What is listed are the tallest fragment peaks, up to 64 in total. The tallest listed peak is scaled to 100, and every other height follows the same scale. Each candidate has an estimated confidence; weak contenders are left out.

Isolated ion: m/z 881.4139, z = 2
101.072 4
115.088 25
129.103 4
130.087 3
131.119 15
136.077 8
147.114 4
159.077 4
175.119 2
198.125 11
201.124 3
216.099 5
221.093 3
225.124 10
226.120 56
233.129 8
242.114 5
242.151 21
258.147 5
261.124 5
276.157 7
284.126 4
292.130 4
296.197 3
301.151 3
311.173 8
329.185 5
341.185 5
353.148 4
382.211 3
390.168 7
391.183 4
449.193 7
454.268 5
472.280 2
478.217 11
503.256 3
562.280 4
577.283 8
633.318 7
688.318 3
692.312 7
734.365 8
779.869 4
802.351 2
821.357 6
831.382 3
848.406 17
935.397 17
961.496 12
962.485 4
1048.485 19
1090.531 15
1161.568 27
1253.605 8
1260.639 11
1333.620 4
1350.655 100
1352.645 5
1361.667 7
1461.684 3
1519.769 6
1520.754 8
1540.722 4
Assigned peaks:
175.12 → y1 +R
449.19 → y3 +NC[Carbamidomethyl]
562.28 → y4 +I
633.32 → y5 +A
734.37 → y6 +T
848.41 → y7 +N
961.50 → y8 +L
1090.53 → y9 +E
1253.61 → y10 +Y
1350.66 → y11 +P
284.13 → b3 +DAP
831.38 → y7-17
1333.62 → y11-17
1461.68 → y12-17
779.87 → y13-17^2
159.08 → a2
311.17 → internal-LNT-18
329.19 → internal-LNT
390.17 → internal-PYE
503.26 → internal-PYEL
101.07 → Imm-Q
136.08 → Imm-Y
Best hit: DAPQPYELNTAINC[Carbamidomethyl]R
Assignment confidence: firm
Alternative assignments: n/a
Elemental formula: C74H116N22O26S | Precursor mass error: -1.1 ppm | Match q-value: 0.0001 | Protein: 7SK snRNA methylphosphate capping enzyme (MEPCE, Q7L2J0) | Position in protein: 311-325 | Organism: Homo sapiens | Neutral mass: 1760.813 Da | Stretches of unproven order: D1-P3, N13-C14

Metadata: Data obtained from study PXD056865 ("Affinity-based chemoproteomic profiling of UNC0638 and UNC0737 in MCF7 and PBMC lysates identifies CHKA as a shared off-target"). The sample material stems from Homo sapiens. Conditions of this sample: strain: MCF7; material: whole cell lysate; extract: affinity pull-down on immobilised UNC0965 (biotinylated UNC0638). Protease: trypsin. Mass spectrometer: Q Exactive. These are deconvoluted peaks, so an ion of higher charge, the precursor included, can appear at its 1+ m/z.